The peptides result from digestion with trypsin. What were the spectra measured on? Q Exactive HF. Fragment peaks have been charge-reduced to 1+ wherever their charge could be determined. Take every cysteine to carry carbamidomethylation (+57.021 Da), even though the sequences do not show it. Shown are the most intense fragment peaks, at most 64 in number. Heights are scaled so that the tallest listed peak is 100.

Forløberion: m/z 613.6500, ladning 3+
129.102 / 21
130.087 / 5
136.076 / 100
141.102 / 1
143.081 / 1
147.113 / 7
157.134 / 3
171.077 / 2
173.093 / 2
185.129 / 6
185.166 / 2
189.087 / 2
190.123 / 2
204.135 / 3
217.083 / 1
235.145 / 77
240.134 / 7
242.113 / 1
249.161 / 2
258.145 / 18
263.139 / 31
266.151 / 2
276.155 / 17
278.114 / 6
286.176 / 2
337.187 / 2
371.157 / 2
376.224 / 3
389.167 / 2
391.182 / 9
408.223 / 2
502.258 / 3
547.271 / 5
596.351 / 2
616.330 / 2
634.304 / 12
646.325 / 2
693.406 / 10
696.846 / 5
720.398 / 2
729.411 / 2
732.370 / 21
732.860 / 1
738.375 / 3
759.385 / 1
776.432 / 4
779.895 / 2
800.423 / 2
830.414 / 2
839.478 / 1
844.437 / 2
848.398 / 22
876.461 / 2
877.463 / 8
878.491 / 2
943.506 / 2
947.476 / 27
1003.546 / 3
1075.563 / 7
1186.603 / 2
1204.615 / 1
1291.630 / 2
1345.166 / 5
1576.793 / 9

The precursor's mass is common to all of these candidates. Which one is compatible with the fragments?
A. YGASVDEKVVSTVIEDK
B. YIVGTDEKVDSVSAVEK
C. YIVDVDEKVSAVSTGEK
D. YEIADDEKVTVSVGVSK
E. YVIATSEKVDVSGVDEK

Choice E (YVIATSEKVDVSGVDEK). Matched b and y fragment ions: 2 for A, 5 for B, 5 for C, 1 for D and 16 for E.

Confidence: 99%
Annotated peaks: [(136.076, "Imm-Y"), (235.145, "a2"), (263.139, "b2"), (947.476, "y9"), (848.398, "y8"), (732.370, "y14^2"), (129.102, "y1-H2O"), (258.145, "y2-H2O"), (276.155, "y2"), (634.304, "y6"), (1576.793, "y15"), (391.182, "y3"), (147.113, "y1"), (1075.563, "y10"), (185.129, "internal IA"), (696.846, "y13^2"), (547.271, "y5"), (130.087, "y1-NH3"), (376.224, "b3"), (157.134, "internal IA-CO"), (1291.630, "y12"), (171.077, "internal TS-H2O"), (646.325, "y12^2"), (1186.603, "y11-H2O"), (779.895, "y15-H2O^2"), (389.167, "internal ATSE"), (173.093, "internal AT"), (286.176, "internal IAT"), (189.087, "internal TS"), (217.083, "internal SE"), (1204.615, "y11")]